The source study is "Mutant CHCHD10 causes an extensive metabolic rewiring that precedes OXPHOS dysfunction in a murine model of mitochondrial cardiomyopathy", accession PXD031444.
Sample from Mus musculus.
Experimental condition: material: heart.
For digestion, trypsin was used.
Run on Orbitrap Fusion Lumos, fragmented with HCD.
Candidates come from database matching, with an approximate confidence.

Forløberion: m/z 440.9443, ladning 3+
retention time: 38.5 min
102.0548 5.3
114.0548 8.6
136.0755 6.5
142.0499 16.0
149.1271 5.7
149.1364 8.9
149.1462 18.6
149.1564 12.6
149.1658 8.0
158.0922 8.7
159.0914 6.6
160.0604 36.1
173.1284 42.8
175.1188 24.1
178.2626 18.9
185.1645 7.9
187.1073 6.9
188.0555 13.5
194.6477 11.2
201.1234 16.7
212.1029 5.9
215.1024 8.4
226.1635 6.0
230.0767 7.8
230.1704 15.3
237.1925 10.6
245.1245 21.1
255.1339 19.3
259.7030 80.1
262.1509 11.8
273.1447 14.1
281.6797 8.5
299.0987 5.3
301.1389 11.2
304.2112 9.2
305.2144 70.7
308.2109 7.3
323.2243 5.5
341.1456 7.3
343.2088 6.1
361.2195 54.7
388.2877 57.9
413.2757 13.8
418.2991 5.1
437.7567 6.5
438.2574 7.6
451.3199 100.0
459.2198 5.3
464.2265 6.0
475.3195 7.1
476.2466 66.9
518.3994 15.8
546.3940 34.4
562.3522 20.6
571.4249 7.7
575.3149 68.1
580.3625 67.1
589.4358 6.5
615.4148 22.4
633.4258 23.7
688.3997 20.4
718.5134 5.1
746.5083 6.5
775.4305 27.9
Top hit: K[TMTpro]LSLVDVSR (95%)
Modifications: a TMTpro tag on K1
Calculated monoisotopic mass: 1319.8097 Da
Precursor mass error: +1.0 ppm
Protein: SPRY domain-containing protein 4 (Spryd4, Q91WK1)
Residues: 161-169
Measured neutral mass: 1319.811 Da
Order taken from the database: K1-L2
Marked peaks: tag ion 305.2144 | y5+ 575.3149 | y4+ 476.2466 | y3+ 361.2195 | b2+ 546.3940 | y7+ 775.4305 | y1+ 175.1188 | b3+ 633.4258 | b3-H2O+ 615.4148 | y2-NH3+ 245.1245 | y6+ 688.3997 | a2+ 518.3994 | LSLV internal 413.2757 | y2+ 262.1509 | y1-NH3+ 158.0922 | b3-H2O++ 308.2109 | b4+ 746.5083 | y3-H2O+ 343.2088 | y4-NH3+ 459.2198 | a4+ 718.5134